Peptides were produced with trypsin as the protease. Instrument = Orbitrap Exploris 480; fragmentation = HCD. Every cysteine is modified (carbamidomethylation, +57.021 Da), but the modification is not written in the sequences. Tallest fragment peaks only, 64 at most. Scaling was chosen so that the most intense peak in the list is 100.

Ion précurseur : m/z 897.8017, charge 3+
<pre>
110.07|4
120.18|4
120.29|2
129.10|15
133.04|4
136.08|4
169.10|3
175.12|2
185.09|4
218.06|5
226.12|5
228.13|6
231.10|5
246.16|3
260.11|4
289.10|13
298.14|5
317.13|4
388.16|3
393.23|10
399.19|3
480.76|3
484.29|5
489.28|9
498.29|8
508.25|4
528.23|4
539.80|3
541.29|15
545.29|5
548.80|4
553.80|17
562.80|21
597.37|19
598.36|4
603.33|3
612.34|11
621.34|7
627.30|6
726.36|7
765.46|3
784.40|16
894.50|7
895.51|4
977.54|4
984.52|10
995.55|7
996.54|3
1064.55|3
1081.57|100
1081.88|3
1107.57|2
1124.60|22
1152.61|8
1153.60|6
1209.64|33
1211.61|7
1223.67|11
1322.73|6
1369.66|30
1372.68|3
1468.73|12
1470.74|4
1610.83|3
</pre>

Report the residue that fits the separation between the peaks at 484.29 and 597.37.
A difference of 113.08 is observed; it matches leucine or isoleucine (L/I), residue mass 113.08.

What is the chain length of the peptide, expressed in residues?
It has 25 residues.

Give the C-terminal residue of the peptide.
Arginine (R).

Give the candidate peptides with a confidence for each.
LNGAKIPAETEVVCGAPSIYLDFAR
How sure: 0.99

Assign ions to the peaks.
175.12 y1 | 246.16 y2 | 393.23 y3 | 508.25 y4 | 621.34 y5 | 784.40 y6 | 984.52 y8 | 1081.57 y9 | 541.29 y9^2 | 1152.61 y10 | 1209.64 y11 | 1369.66 y12 | 1468.73 y13 | 228.13 b2 | 484.29 b5 | 597.37 b6 | 765.46 b8 | 995.55 b10 | 498.29 b10^2 | 1124.60 b11 | 562.80 b11^2 | 1223.67 b12 | 612.34 b12^2 | 1322.73 b13 | 1610.83 b16 | 603.33 y5-H2O | 1064.55 y9-NH3 | 726.36 y13-NH3^2 | 977.54 b10-H2O | 489.28 b10-H2O^2 | 1107.57 b11-NH3 | 553.80 b11-H2O^2 | 169.10 internal-PA | 185.09 internal-PS | 218.06 internal-CG | 226.12 internal-GAP | 231.10 internal-ET | 260.11 internal-VC | 289.10 internal-CGA | 298.14 internal-PAE | 317.13 internal-VCG | 388.16 internal-VCGA | 399.19 internal-PAET | 528.23 internal-PAETE | 627.30 internal-PAETEV | 133.04 immonium C(cam) | 136.08 immonium Y

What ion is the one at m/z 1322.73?
Peak m/z 1322.73 -> b13: the first 13 residues (LNGAKIPAETEVV), charge 1+.

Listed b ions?
b2, b5, b6, b8, b10, b11, b12, b13 and b16.